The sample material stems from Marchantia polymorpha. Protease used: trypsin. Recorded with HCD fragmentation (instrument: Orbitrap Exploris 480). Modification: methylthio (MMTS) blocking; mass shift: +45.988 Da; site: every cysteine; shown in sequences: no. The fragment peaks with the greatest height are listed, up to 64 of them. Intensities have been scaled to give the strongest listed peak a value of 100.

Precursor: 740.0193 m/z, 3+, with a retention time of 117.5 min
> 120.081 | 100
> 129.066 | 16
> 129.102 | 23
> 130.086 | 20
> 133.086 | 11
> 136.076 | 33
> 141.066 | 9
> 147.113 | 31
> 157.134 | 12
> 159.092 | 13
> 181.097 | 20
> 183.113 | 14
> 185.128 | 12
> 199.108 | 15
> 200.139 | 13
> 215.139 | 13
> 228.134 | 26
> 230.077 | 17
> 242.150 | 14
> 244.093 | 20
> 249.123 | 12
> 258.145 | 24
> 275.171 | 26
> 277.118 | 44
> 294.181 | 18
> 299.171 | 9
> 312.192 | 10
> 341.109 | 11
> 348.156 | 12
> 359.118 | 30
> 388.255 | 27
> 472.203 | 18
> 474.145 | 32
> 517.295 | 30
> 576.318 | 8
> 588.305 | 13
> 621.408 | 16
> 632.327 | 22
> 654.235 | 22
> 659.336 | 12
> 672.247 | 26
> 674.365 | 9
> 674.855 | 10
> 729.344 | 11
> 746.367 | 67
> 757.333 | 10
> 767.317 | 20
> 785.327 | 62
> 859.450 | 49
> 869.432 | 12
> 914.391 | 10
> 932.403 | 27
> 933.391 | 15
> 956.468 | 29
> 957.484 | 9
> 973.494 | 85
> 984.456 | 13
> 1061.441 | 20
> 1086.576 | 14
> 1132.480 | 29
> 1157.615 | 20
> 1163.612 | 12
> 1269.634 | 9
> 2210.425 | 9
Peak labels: 147.11 = y1 +K, 275.17 = y2 +Q, 388.26 = y3 +L, 517.30 = y4 +E, 632.33 = y5 +D, 746.37 = y6 +N, 859.45 = y7 +L, 973.49 = y8 +N, 1086.58 = y9 +L, 1157.62 = y10 +A, 129.07 = b2 +AG, 244.09 = b3 +D, 359.12 = b4 +D, 474.15 = b5 +D, 672.25 = b7 +PT, 785.33 = b8 +L, 932.40 = b9 +F, 1061.44 = b10 +E, 1132.48 = b11 +A, 129.10 = y1-H2O, 130.09 = y1-NH3, 258.15 = y2-NH3, 729.34 = y6-NH3, 956.47 = y8-NH3, 1269.63 = y11-NH3, 341.11 = b4-H2O, 654.24 = b7-H2O, 767.32 = b8-H2O, 914.39 = b9-H2O, 757.33 = a8, 157.13 = internal AL-CO, 181.10 = internal PT-H2O, 185.13 = internal AL, 199.11 = internal PT, 200.14 = internal LN-CO, 215.14 = internal TL, 228.13 = internal LN, 230.08 = internal ND, 242.15 = internal LQ, 249.12 = internal FE-CO, 277.12 = internal FE, 294.18 = internal PTL-H2O, 299.17 = internal ALN, 312.19 = internal PTL, 348.16 = internal FEA, 472.20 = internal LNDE, 588.31 = internal PTLFE, 659.34 = internal PTLFEA, 120.08 = imm F
Peptide matches: {"AGDDDPTLFEALNLNDELQK": "very high"}
Modified residues: none | Formula: C95H148N24O37 | Theoretical neutral mass: 2217.0437 Da | Intensity explained: 86% | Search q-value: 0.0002 | Order taken from the database: A1-G2, P6-T7